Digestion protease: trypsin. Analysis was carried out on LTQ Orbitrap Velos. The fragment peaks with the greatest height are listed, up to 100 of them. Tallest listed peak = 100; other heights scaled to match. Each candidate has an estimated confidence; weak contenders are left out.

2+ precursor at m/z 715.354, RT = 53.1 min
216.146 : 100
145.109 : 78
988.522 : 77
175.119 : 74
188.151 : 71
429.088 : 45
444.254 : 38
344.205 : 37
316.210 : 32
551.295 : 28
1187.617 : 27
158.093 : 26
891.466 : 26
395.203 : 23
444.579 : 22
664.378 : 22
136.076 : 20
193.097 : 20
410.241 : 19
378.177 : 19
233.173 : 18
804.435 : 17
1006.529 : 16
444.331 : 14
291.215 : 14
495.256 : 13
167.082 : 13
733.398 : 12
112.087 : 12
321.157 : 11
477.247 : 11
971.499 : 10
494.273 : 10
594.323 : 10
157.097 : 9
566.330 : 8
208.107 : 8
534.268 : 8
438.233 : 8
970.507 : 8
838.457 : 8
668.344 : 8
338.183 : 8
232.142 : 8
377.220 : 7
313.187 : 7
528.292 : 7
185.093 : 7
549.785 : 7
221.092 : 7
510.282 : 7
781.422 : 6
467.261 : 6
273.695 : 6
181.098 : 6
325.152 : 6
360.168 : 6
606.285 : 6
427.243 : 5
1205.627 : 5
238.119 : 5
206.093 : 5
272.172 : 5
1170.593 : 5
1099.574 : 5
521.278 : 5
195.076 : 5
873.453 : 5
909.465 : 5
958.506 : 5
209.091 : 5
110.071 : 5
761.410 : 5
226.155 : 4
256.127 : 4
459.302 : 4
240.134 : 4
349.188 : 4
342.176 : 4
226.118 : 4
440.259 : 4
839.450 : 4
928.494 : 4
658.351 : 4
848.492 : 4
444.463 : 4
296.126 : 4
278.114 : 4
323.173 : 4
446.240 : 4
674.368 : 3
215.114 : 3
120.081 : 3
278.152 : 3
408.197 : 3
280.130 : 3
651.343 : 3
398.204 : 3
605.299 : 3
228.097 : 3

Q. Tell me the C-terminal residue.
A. Arginine (R).

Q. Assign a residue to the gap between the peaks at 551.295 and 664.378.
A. Peak-to-peak difference 113.083; matches leucine or isoleucine (L/I), residue mass 113.084.

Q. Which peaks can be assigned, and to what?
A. 175.119 is y1 +R, 338.183 is y2 +Y, 395.203 is y3 +G, 494.273 is y4 +V, 551.295 is y5 +G, 664.378 is y6 +L, 216.146 is b1 +(itraq4)-A, 344.205 is b2 +Q, 528.292 is b4 +PS, 158.093 is y1-NH3, 321.157 is y2-NH3, 378.177 is y3-NH3, 477.247 is y4-NH3, 534.268 is y5-NH3, 733.398 is y7-H3PO4, 804.435 is y8-H3PO4, 891.466 is y9-H3PO4, 446.240 is y9-H3PO4++, 988.522 is y10-H3PO4, 510.282 is b4-H2O, 668.344 is b6-H3PO4, 838.457 is b8-H3PO4, 188.151 is a1, 316.210 is a2, 157.097 is GV internal, 167.082 is PS-H2O internal, 185.093 is PS internal, 193.097 is GY-CO internal, 221.092 is GY internal, 226.118 is QP internal, 238.119 is PSA-H2O internal, 256.127 is PSA internal, 112.087 is Imm-R-NH3, 136.076 is Imm-Y, 145.109 is intact tag, 839.450 is b8-H3PO4 M+1

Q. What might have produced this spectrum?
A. (itraq4)-AQPSAS(ph)LGVGYR
ID confidence: high, 99%

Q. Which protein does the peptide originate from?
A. RNA-binding protein 14 (RBM14, Q96PK6), residues 251 to 262.

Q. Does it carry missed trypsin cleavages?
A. None present.